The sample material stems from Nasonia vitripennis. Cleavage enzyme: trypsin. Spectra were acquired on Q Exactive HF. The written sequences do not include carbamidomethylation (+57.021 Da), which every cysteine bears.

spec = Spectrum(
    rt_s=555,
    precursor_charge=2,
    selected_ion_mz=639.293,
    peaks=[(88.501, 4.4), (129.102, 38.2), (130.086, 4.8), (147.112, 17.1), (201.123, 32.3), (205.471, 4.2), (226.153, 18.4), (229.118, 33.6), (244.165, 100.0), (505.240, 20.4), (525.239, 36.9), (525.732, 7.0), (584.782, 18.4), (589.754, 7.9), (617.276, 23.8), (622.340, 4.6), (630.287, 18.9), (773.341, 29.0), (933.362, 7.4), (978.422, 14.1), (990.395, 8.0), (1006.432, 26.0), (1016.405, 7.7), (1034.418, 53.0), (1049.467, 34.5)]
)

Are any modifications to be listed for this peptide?
No.

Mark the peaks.
m/z 244.165: y2
m/z 1034.418: b9
m/z 129.102: y1-H2O
m/z 525.239: y9(2+)
m/z 1049.467: y9
m/z 229.118: b2
m/z 201.123: a2
m/z 773.341: b7
m/z 505.240: y4
m/z 630.287: precursor-H2O(2+)
m/z 226.153: y2-H2O
m/z 147.112: y1
m/z 978.422: y8
m/z 589.754: y10(2+)
m/z 1016.405: b9-H2O
m/z 933.362: b8
m/z 130.086: y1-NH3

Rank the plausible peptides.
  VEASDRDCTPK | confident, 99%

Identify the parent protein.
Cadherin domain-containing protein (100118623, A0A7M7IVW8), residues 160 to 170.

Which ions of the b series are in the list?
b2, b7, b8 and b9.

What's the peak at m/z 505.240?
m/z 505.240 is identified as y4, representing the last 4 residues (CTPK), charge 1+.

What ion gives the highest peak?
It is y2 at m/z 244.165: the last 2 residues (PK), charge 1+.